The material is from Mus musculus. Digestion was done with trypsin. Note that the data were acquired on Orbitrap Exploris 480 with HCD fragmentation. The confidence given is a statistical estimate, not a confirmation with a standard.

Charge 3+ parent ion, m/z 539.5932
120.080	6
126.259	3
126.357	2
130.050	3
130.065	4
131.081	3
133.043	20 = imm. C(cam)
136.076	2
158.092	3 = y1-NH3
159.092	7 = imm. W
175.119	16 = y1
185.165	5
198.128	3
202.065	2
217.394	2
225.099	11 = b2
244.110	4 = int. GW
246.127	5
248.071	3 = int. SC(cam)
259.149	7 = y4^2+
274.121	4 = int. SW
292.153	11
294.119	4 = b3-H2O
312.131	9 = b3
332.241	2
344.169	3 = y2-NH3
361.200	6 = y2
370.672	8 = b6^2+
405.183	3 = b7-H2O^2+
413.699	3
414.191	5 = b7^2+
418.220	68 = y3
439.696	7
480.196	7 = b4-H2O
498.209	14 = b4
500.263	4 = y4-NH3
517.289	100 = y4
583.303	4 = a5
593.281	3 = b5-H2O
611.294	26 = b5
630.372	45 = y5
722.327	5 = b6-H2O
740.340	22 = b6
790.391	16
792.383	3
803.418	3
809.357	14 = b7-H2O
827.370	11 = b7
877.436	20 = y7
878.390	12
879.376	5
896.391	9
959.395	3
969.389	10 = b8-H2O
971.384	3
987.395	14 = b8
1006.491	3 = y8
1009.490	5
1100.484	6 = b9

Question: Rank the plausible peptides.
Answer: SHSWLESC(cam)IVGWR
Estimated confidence: very high, 98%